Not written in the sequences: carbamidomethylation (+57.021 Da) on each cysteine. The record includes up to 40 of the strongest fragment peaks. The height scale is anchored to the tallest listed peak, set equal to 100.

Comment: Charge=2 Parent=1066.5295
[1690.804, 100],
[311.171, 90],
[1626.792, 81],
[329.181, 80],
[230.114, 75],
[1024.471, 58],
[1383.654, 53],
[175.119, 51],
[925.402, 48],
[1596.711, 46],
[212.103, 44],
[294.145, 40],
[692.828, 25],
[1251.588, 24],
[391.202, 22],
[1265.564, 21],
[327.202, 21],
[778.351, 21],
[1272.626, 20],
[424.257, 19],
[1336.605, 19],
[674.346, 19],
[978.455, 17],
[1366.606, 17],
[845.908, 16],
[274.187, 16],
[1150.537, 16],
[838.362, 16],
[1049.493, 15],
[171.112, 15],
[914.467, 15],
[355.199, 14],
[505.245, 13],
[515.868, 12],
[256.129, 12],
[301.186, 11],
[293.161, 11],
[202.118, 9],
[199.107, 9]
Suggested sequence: QTVLPTGVADTASLSGENPM[Oxidation]K
Posterior probability: 99%
Modifications: oxidation on M20
Calculated monoisotopic mass: 2131.0467 Da
Error: -1.1 ppm
Cleavages seen: 12 of 20
Protein: Casein kinase II subunit beta (PANT1444_LOCUS639, A0A7S0DWB1)
Location: 149-169
Species: Phaeocystis antarctica
Assigned peaks:
| m/z | ion |
|---|---|
| 294.145 | y2 |
| 391.202 | y3 |
| 505.245 | y4 |
| 778.351 | y7 |
| 978.455 | y9 |
| 1049.493 | y10 |
| 1150.537 | y11 |
| 1265.564 | y12 |
| 1336.605 | y13 |
| 1690.804 | y17 |
| 845.908 | y17 2+ |
| 230.114 | b2 |
| 329.181 | b3 |
| 327.202 | y3-CH4SO |
| 1626.792 | y17-CH4SO |
| 212.103 | b2-H2O |
| 311.171 | b3-H2O |
| 424.257 | b4-H2O |
| 202.118 | a2 |
| 301.186 | a3 |
| 199.107 | internal PT |
| 256.129 | internal PTG |
| 355.199 | internal PTGV |
Probably mixed in: GIM[Oxidation]GYTEDQVVSTDFQGDR, 2+, precursor 1067.48. Ions: b2 171.112, y1 175.119, y8 925.402, y9 1024.471, y11 1251.588, y14 1596.711

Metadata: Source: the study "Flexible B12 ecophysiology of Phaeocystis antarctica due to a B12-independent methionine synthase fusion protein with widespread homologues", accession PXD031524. The sample was prepared from Phaeocystis antarctica. Digest: trypsin. Tandem mass spectra were obtained on Q Exactive.